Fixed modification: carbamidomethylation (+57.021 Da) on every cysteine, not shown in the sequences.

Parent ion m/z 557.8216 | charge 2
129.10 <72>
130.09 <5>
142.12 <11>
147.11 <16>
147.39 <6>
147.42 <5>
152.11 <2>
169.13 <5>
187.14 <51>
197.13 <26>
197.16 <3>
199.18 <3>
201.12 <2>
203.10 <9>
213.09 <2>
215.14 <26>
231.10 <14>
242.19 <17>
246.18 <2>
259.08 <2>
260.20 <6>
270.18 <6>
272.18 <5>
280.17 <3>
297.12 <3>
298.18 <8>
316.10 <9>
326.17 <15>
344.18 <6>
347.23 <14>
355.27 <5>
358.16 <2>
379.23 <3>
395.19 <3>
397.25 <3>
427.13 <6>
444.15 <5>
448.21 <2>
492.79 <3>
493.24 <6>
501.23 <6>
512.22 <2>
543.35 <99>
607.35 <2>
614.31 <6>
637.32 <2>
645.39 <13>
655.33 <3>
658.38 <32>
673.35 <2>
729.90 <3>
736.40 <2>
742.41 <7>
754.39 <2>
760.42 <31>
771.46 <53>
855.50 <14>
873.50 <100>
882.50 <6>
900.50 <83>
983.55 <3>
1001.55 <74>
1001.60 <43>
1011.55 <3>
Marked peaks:
147.11	y1
246.18	y2
347.23	y3
543.35	y5
272.18	y5²⁺
658.38	y6
771.46	y7
900.50	y8
1001.55	y9
215.14	b2
344.18	b3
129.10	y1-H2O
130.09	y1-NH3
882.50	y8-H2O
983.55	y9-H2O
197.13	b2-H2O
326.17	b3-H2O
187.14	a2
201.12	VT internal
203.10	TE-CO internal
213.09	DP internal
231.10	TE internal
280.17	PVT-H2O internal
298.18	PVT internal
358.16	ELD internal
397.25	PVTV internal
Candidate peptides:
1. ITELDPVTVK [confident]
PTMs: none
Molecular formula: C50H87N11O17
Precursor error: +0.5 ppm
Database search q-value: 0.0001
Species: Trichoplusia ni
Measured neutral mass: 1113.629 Da
Order not fixed by the main ion series: P6-V7

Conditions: Organisms in this study: Spodoptera frugiperda and Trichoplusia ni. Sample conditions: strain: High Five; material: cells; extract: tryptic peptides, high pH reversed-phase prefractionated; method: MaxQuant Andromeda peak list, HCD FTMS. The enzyme used for digestion was trypsin. Note that fragments of known charge are reported as if singly charged.